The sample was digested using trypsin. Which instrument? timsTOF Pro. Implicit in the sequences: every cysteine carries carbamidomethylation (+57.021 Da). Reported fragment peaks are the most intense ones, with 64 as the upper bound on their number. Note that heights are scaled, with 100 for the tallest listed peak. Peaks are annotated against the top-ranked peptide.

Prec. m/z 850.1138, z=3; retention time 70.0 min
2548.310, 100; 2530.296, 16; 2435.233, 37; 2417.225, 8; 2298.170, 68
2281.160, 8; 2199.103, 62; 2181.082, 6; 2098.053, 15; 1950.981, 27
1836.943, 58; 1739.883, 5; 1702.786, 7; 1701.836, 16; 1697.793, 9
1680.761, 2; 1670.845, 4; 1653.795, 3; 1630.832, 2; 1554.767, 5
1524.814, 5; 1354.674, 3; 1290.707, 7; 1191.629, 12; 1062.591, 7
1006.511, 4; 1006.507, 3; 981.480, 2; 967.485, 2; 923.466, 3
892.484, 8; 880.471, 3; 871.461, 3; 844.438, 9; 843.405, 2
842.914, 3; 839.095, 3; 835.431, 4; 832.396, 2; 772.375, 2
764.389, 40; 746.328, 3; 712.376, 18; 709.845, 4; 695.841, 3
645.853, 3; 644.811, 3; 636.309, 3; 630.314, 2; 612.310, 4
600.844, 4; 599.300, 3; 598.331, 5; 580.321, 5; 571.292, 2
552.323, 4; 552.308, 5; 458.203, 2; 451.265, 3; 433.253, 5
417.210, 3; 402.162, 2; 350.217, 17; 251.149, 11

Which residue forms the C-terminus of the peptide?
That is arginine (R).

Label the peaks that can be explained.
552.308 y4+, 764.389 y6+ +PD, 892.484 y7+ +K, 1062.591 y9+ +GL, 1191.629 y10+ +E, 1290.707 y11+ +V, 645.853 y11++, 1524.814 y13+ +YA, 1739.883 y16+ +AGS, 1836.943 y17+ +P, 1950.981 y18+ +N, 2199.103 y20+ +TF, 2298.170 y21+ +V, 2435.233 y22+ +H, 251.149 b2+ +IH, 350.217 b3+ +V, 451.265 b4+ +T, 598.331 b5+ +F, 712.376 b6+ +N, 880.471 b8+ +PA, 772.375 b15++, 2098.053 b20+, 967.485 y18-NH3++, 2181.082 y20-H2O+, 2281.160 y21-NH3+, 2417.225 y22-H2O+, 433.253 b4-H2O+, 580.321 b5-H2O+, 1006.511 b10-H2O+, 844.438 prec-NH3+++, 2548.310 prec+

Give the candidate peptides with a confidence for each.
1) IHVTFNPAGSYAVEGLKPDTLYR | firm, 99%

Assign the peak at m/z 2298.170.
The peak at m/z 2298.170 is the ion y21+, which here means the last 21 residues (VTFNPAGSYAVEGLKPDTLYR), charge 1+.

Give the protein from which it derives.
Receptor-type tyrosine-protein phosphatase F (A0A8K9UFN4, Oncorhynchus mykiss), residues 545 to 567 (not unique: other genes encoding it, 8).